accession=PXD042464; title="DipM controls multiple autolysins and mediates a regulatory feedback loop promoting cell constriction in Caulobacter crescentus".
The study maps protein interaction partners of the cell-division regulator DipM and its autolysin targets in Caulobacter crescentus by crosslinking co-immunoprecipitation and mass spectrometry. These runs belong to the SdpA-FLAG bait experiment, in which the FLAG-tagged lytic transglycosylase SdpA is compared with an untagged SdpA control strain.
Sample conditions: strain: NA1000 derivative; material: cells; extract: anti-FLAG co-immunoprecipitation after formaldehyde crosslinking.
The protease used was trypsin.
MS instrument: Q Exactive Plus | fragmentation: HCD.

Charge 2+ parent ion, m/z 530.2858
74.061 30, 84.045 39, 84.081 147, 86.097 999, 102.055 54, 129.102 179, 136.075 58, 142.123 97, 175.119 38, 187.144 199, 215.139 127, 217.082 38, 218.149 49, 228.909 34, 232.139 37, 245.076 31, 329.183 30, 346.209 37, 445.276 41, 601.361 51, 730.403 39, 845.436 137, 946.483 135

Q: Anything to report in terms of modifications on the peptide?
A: No modifications to list.

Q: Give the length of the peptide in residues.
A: It has 10 residues.

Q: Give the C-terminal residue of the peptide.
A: Lysine, symbol K.

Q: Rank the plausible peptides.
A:
#1 ITDEGVVQAK | 99%

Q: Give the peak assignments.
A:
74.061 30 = imm(T), 84.045 39 = imm(E-H2O), 84.081 147 = imm(K-NH3), 86.097 999 = imm(L/I), 102.055 54 = imm(E), 129.102 179 = y1-H2O, 136.075 58 = ?, 142.123 97 = ?, 175.119 38 = ?, 187.144 199 = a2, 215.139 127 = b2, 217.082 38 = int TD, 218.149 49 = y2, 228.909 34 = ?, 232.139 37 = ?, 245.076 31 = int DE, 329.183 30 = y3-NH3, 346.209 37 = y3, 445.276 41 = y4, 601.361 51 = y6, 730.403 39 = y7, 845.436 137 = y8, 946.483 135 = y9

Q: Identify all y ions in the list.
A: y2, y3, y4, y6, y7, y8 and y9.